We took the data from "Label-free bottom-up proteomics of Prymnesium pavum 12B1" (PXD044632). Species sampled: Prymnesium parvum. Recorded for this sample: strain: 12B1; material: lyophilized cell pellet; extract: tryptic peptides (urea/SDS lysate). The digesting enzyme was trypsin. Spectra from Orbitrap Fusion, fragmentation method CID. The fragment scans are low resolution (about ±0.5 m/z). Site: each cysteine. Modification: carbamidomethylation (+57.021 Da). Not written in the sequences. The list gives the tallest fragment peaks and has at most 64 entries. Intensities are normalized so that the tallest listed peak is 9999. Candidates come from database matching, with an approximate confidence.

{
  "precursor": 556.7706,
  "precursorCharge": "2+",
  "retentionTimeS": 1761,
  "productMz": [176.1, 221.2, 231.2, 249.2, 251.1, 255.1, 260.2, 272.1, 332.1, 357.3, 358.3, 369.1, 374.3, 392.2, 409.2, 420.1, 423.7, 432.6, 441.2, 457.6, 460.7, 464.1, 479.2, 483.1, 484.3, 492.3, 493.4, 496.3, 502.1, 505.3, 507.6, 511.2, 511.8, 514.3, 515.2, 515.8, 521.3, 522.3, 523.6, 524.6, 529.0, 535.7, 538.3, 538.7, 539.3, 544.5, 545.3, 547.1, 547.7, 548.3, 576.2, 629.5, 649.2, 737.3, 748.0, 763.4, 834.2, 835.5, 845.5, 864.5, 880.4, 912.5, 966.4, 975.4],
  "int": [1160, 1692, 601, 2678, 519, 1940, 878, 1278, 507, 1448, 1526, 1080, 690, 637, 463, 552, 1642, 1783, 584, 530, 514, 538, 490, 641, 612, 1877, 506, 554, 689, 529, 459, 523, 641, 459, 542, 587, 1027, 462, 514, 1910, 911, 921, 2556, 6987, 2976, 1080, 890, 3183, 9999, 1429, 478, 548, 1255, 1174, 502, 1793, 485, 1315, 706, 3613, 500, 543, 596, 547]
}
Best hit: FTTNM[Oxidation]QNLK
Match confidence: 0.99
Modifications: oxidation on M5; Elemental formula: C47H77N13O16S; Monoisotopic mass: 1111.5332 Da; Error: -5.9 ppm; Intensity explained: 36%; Backbone bonds with an ion: 6 of 8; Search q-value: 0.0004; From protein: Transmembrane 9 superfamily member (AB1Y20_018718, A0AB34JSY5); Organism: Prymnesium parvum; Neutral mass: 1111.527 Da; Order not fixed by the main ion series: F1-T2, M5-Q6
Marked peaks:
mz,ion
260.2,y(2)+
374.3,y(3)+
649.2,y(5)+
763.4,y(6)+
864.5,y(7)+
432.6,y(7)++
249.2,b(2)+
464.1,b(4)+
966.4,b(8)+
357.3,y(3)-NH3+
231.2,b(2)-H2O+
332.1,b(3)-H2O+
835.5,b(7)-H2O+
221.2,a(2)+
547.7,prec-H2O++